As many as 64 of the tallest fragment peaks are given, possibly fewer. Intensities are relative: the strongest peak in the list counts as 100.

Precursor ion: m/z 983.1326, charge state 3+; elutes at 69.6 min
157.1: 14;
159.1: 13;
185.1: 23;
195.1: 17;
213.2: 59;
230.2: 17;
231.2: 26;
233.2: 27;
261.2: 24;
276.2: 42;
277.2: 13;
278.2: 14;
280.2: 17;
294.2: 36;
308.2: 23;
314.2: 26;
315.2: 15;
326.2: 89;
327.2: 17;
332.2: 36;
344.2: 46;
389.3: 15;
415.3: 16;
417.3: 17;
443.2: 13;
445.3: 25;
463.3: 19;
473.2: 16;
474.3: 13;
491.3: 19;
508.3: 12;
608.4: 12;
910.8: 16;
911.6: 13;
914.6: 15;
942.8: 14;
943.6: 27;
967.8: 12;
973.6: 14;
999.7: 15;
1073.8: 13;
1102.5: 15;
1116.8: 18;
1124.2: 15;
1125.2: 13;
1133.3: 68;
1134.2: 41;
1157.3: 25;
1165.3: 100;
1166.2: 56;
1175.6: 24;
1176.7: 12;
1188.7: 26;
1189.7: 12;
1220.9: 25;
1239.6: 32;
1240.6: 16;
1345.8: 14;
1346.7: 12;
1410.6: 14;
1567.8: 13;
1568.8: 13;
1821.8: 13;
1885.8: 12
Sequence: ETLFQPSFIGMESAGIHETTYNSIM[+15.9949]K, confident
Theoretical neutral mass: 2946.3779 Da
Precursor error: -0.7 ppm
Share of listed intensity explained: 43%
Specificity: one end was not made by the enzyme
Fragment assignments:
  294.2 y2
  608.4 y5
  973.6 y8
  1102.5 y9
  1239.6 y10
  1567.8 y14
  942.8 y17^2
  999.7 y18^2
  1116.8 y20^2
  1165.3 y21^2
  231.2 b2
  344.2 b3
  491.3 b4
  276.2 y2-H2O
  389.3 y3-H2O
  213.2 b2-H2O
  326.2 b3-H2O
  473.2 b4-H2O
  463.3 a4
  914.6 y16^2 or b17-H2O^2
  1240.6 y10+i
  1568.8 y14+i

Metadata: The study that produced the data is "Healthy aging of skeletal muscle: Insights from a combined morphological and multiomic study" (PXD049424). Sample: Homo sapiens. The protease used was trypsin. Mass spectrometer Orbitrap Fusion Lumos, fragmentation HCD. Fragment tolerance: 0.5 m/z.